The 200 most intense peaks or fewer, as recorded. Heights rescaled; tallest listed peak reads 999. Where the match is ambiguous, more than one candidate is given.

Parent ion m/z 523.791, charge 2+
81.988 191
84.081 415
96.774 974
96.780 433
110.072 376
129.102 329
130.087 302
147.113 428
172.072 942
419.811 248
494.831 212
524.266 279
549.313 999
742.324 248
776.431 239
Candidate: GNVNIPAHPK [90%]
Modified residues: none
Monoisotopic mass: 1045.5669 Da
Explained intensity: 61%
Bond coverage: 4 of 9
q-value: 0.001
Source protein: Iron(3+)-hydroxamate-binding protein YxeB (yxeB, P54941)
Peak labels: 84.081 (imm(K-NH3)), 110.072 (imm(H)), 129.102 (y1-H2O), 130.087 (y1-NH3), 147.113 (y1), 172.072 (b2), 549.313 (y5), 776.431 (y7)

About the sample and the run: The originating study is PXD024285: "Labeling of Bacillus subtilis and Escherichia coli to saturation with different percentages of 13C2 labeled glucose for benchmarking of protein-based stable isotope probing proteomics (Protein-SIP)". The study covers Escherichia coli and Bacillus subtilis subsp. subtilis 6051-HGW. Sample details: strain: ATCC 6051; material: cells; medium: Bacillus minimal medium with glucose; treatment: glucose-2-13C labeling; dose: 0% 13C2 glucose (natural abundance). Proteins were proteolysed with trypsin. Instrument: Q Exactive Plus; fragmentation: HCD.